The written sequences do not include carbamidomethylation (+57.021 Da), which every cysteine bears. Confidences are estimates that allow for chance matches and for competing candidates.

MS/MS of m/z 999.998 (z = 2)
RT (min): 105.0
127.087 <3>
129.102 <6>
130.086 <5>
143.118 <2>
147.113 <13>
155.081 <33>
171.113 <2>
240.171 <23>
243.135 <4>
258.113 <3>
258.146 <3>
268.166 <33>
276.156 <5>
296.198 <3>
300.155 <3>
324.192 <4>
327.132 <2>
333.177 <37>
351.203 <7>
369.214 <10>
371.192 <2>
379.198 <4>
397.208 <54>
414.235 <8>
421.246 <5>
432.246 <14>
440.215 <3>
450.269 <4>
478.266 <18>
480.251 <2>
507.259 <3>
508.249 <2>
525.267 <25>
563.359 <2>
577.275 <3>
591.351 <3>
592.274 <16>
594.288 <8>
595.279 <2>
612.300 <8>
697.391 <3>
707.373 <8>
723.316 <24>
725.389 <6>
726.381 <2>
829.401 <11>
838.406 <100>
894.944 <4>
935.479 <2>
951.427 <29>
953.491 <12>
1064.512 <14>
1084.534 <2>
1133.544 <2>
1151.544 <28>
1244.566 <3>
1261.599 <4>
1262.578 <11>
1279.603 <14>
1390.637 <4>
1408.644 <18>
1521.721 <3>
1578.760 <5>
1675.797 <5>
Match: [-17.0265]-QVIPGLEQSLLDMCVGEK, firm, 99%
Modified residues: cyclisation to pyroglutamate on the N-terminus
Formula: C86H143N21O29S2
Calculated mass: 1997.9802 Da
Backbone bonds with an ion: 15 of 17
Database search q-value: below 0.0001
Observed mass: 1997.981 Da
Peak annotations:
127.087 <3> [int. PG-28]
129.102 <6> [y1-18]
130.086 <5> [y1-17]
143.118 <2> [int. GL-28]
147.113 <13> [y1]
155.081 <33> [int. PG]
171.113 <2> [int. GL]
240.171 <23> [n/a]
243.135 <4> [int. LE]
258.113 <3> [n/a]
258.146 <3> [y2-18]
268.166 <33> [int. IPG]
276.156 <5> [y2]
296.198 <3> [a3]
300.155 <3> [int. GLE]
324.192 <4> [b3]
327.132 <2> [n/a]
333.177 <37> [y3]
351.203 <7> [n/a]
369.214 <10> [n/a]
371.192 <2> [int. LEQ]
379.198 <4> [n/a]
397.208 <54> [int. PGLE]
414.235 <8> [y4-18]
421.246 <5> [b4]
432.246 <14> [y4]
440.215 <3> [n/a]
450.269 <4> [a5]
478.266 <18> [b5]
480.251 <2> [n/a]
507.259 <3> [n/a]
508.249 <2> [n/a]
525.267 <25> [int. PGLEQ]
563.359 <2> [a6]
577.275 <3> [n/a]
591.351 <3> [b6]
592.274 <16> [y5]
594.288 <8> [n/a]
595.279 <2> [n/a]
612.300 <8> [int. PGLEQS]
697.391 <3> [n/a]
707.373 <8> [n/a]
723.316 <24> [y6]
725.389 <6> [n/a]
726.381 <2> [n/a]
829.401 <11> [y15-18(2+)]
838.406 <100> [y15(2+)]
894.944 <4> [y16(2+)]
935.479 <2> [b9]
951.427 <29> [y8]
953.491 <12> [n/a]
1064.512 <14> [y9]
1084.534 <2> [n/a]
1133.544 <2> [n/a]
1151.544 <28> [y10]
1244.566 <3> [n/a]
1261.599 <4> [y11-18]
1262.578 <11> [y11-17]
1279.603 <14> [y11]
1390.637 <4> [y12-18]
1408.644 <18> [y12]
1521.721 <3> [y13]
1578.760 <5> [y14]
1675.797 <5> [y15]

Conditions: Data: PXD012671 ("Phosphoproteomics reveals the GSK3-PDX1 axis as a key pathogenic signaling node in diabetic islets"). The study covers Homo sapiens and Mus musculus. The sample: material: pancreatic islets. Proteins were cut into peptides with trypsin. These are HCD spectra acquired on Q Exactive.